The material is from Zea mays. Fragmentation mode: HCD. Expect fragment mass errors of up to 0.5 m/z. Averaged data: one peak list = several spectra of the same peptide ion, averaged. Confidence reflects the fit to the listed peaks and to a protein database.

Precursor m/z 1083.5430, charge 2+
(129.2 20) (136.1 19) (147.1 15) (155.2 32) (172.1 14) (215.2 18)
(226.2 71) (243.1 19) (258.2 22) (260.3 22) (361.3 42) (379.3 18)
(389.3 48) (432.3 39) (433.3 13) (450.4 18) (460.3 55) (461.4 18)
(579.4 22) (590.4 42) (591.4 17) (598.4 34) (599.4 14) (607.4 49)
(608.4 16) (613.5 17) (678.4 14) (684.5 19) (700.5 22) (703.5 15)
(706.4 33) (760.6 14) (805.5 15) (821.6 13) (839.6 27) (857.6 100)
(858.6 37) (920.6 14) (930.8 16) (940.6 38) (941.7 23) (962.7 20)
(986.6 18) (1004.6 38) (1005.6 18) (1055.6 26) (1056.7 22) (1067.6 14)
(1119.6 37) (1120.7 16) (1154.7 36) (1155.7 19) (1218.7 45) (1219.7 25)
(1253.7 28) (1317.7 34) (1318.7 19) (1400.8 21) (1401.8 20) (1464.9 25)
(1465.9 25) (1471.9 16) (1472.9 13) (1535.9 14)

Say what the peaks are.
y1-H2O+ 129.2, imm Y 136.1, y1+ 147.1, a2+ 215.2, b2+ 243.1, y2+ 260.3, b4-H2O+ 379.3, y4+ 432.3, y4+ M+1 433.3, b5-H2O+ 450.4, y6+ 590.4, y6+ M+1 591.4, b6-H2O+ 613.5, b7-H2O+ 684.5, y7+ 703.5, y8+ 760.6, a8+ 821.6, y9-H2O+ 839.6, y9+ 857.6, y9+ M+1 858.6, a9+ 920.6, y19++ 962.7, y10-H2O+ 986.6, y10+ 1004.6, y10+ M+1 1005.6, y11+ 1119.6, y11+ M+1 1120.7, y12+ 1218.7, y12+ M+1 1219.7, y13+ 1317.7, y13+ M+1 1318.7, y14+ 1464.9, y14+ M+1 1465.9, y15+ 1535.9

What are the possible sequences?
ELPGAYAFVVDM[Oxidation]PGLGTGDIK (firm)

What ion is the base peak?
Peak at m/z 857.6, assigned y9+: the last 9 residues (PGLGTGDIK), charge 1+.

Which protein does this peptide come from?
17.5 kDa class II heat shock protein (P24631), residues 59 to 79.